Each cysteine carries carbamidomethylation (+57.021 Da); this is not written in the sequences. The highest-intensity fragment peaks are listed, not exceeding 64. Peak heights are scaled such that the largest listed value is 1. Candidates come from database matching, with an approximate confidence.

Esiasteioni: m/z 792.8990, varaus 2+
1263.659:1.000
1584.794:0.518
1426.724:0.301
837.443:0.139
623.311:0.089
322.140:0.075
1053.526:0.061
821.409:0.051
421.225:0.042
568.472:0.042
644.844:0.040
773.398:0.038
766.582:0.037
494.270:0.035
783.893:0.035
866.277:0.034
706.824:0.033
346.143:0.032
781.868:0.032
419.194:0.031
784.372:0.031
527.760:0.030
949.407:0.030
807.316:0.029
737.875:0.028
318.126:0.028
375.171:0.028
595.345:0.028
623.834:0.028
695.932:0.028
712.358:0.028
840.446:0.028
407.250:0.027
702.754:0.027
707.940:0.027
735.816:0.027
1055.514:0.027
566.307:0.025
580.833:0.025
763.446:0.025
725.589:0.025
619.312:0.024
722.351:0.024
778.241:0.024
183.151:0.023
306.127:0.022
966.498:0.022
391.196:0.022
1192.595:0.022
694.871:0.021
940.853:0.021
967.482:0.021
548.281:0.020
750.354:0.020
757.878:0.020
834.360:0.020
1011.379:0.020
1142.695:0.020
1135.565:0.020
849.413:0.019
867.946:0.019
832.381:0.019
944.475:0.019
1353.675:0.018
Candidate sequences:
- ASYPISETLEVYGR | firm
Molecular formula: C71H109N17O24
Precursor error: +0.2 ppm
Intensity explained: 67%
Cleavages seen: 10 of 13
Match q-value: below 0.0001
Protein match: Vitamin B12 receptor (CCNA_01826, A0A0H3C7I0)
Residues: 607-620
Neutral mass: 1583.783 Da
Annotation: 322.140 [b3+] | 391.196 [a4+] | 419.194 [b4+] | 494.270 [y4+] | 619.312 [b6+] | 623.311 [y5+] | 783.893 [precursor-H2O++] | 784.372 [precursor-NH3++] | 821.409 [a8+] | 837.443 [y7+] | 849.413 [b8+] | 944.475 [b9-H2O+] | 966.498 [y8+] | 1053.526 [y9+] | 1263.659 [y11+] | 1353.675 [b12+] | 1426.724 [y12+] | 1584.794 [precursor+]

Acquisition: Sample origin: Caulobacter vibrioides NA1000. Conditions of this sample: strain: NA1000; material: whole cells. Digested with trypsin. Spectra from timsTOF Pro.